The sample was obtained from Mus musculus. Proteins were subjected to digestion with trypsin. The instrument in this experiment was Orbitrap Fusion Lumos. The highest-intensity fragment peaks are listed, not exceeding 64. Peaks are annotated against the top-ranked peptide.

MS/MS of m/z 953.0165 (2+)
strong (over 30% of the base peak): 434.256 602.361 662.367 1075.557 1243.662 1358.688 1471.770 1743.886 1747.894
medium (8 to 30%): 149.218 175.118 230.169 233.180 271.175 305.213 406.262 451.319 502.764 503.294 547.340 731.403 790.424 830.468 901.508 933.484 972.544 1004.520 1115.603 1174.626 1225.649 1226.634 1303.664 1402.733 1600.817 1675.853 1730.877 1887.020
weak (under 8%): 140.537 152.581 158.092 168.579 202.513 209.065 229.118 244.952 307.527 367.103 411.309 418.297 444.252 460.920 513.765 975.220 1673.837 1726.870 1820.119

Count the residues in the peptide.
Number of residues: 14.

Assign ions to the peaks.
175.12 y1 +R
503.29 y4 +SQL
602.36 y5 +V
731.40 y6 +E
830.47 y7 +V
901.51 y8 +A
972.54 y9 +A
1115.60 y10 +E(me)
1243.66 y11 +Q
1358.69 y12 +D
1471.77 y13 +I
434.26 b1 +(tmtpro)-E
547.34 b2 +I
662.37 b3 +D
790.42 b4 +Q
933.48 b5 +E(me)
1004.52 b6 +A
1075.56 b7 +A
1174.63 b8 +V
1303.66 b9 +E
1402.73 b10 +V
158.09 y1-NH3
271.18 y2-NH3
1225.65 y11-H2O
1226.63 y11-NH3
406.26 a1
229.12 int ID
305.21 cleaved tag

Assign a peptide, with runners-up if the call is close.
1. (tmtpro)-EIDQE(me)AAVEVSQLR	high